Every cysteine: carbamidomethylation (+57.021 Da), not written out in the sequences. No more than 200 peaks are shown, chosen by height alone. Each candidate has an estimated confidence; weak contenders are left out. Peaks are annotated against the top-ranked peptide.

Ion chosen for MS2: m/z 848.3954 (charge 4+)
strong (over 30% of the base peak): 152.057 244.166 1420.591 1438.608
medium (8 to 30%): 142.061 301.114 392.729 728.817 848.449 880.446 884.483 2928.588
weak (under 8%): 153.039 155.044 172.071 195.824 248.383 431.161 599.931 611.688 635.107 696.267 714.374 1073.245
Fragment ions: 155.04 [b2-NH3], 172.07 [b2], 244.17 [y2], 301.11 [b3], 431.16 [b4-NH3], 714.37 [y6], 884.48 [y8]
Assignment: GNEFFCEVDEEYIQDRFNLTGLNEQVPK
Estimated confidence: 60%

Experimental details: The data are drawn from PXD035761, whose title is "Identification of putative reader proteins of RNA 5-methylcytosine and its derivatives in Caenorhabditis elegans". Sample organism: Caenorhabditis elegans. Experimental condition: material: whole worm lysate, RNA bait pulldown; time: gravid adult; medium: NGM plates with E. coli HB101. Peptides were generated by digestion with trypsin. For these measurements the instrument was Q Exactive. These are deconvoluted peaks, so an ion of higher charge, the precursor included, can appear at its 1+ m/z.